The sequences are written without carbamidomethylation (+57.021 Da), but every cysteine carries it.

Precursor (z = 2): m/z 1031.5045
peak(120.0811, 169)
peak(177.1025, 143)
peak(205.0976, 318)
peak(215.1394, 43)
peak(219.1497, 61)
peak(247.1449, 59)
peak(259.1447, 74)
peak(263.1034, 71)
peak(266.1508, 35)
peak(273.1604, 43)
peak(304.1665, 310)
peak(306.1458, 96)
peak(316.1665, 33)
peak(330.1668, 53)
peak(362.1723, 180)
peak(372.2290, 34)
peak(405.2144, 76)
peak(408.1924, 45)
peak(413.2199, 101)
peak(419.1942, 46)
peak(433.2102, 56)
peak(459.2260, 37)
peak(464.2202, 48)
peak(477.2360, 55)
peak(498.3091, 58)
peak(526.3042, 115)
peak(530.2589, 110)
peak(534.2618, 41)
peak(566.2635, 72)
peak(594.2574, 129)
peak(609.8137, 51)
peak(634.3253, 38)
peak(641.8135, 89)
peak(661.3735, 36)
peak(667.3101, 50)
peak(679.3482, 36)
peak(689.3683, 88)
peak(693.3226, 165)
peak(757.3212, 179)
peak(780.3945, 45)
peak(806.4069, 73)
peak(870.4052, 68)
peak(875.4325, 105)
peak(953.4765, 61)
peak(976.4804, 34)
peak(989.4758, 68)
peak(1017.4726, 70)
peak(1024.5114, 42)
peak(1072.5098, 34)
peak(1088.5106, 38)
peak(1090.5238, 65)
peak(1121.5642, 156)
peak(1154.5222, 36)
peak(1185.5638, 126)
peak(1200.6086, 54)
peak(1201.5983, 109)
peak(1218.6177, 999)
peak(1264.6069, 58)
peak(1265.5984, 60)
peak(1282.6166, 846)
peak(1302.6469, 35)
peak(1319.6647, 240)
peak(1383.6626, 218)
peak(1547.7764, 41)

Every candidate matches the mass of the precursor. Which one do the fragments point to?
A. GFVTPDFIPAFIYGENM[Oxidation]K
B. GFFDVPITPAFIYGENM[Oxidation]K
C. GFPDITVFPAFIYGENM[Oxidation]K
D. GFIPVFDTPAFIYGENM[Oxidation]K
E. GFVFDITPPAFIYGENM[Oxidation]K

Candidate E. A count of matched b and y ions gives 10 for A, 9 for B, 9 for C, 9 for D and 15 for E.

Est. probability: 99%
Peak annotations:
imm F 120.08
a2 177.10
b2 205.10
IT internal 215.14
FV-CO internal 219.15
FV internal 247.14
FD internal 263.10
PPA internal 266.15
b3 304.17
PAF internal 316.17
DIT internal 330.17
VFD internal 362.17
y3 408.19
PPAF internal 413.22
FDIT internal 477.24
PPAFI internal 526.30
y5-CH4SO 530.26
b5 566.26
y5 594.26
y11-CH4SO++ 609.81
y11++ 641.81
b6 679.35
PPAFIY internal 689.37
y6-CH4SO 693.32
y6 757.32
b7 780.39
y7-CH4SO 806.41
y7 870.41
y8-CH4SO 953.48
y8 1017.47
y9-CH4SO 1024.51
y9 1088.51
y10-CH4SO 1121.56
y10 1185.56
y11-CH4SO 1218.62
y11-H2O 1264.61
y11-NH3 1265.60
y11 1282.62
y12-CH4SO 1319.66
y12 1383.66
y14-CH4SO 1547.78